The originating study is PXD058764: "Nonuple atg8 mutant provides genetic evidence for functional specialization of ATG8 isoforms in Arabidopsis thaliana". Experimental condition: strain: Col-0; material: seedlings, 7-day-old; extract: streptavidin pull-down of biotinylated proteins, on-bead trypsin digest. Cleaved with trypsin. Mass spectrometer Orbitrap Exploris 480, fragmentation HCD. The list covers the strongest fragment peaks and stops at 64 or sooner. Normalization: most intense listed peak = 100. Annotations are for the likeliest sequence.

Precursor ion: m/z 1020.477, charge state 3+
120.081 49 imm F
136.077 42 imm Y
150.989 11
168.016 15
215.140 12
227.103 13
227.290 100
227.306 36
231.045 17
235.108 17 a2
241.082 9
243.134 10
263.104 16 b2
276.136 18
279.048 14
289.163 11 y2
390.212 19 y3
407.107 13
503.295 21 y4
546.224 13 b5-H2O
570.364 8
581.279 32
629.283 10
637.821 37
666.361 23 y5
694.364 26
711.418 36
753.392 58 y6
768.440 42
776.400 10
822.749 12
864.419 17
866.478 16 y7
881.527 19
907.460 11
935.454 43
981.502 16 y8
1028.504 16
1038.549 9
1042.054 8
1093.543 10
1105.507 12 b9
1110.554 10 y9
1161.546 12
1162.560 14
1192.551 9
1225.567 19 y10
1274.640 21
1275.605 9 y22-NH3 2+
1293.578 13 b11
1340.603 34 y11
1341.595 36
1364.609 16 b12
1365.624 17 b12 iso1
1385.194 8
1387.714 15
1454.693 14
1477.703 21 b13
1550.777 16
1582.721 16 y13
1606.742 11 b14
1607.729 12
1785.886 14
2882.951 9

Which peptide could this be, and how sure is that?
DFETAIQHYSTAIEIDDEDISYLTNR [0.99]

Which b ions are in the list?
b2, b9, b11, b12, b13 and b14.

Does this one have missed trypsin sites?
None were missed.

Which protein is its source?
Hsp70-Hsp90 organizing protein 1 (HOP1, Q9LNB6), residues 259 to 284 (not unique: other genes encoding it, 1).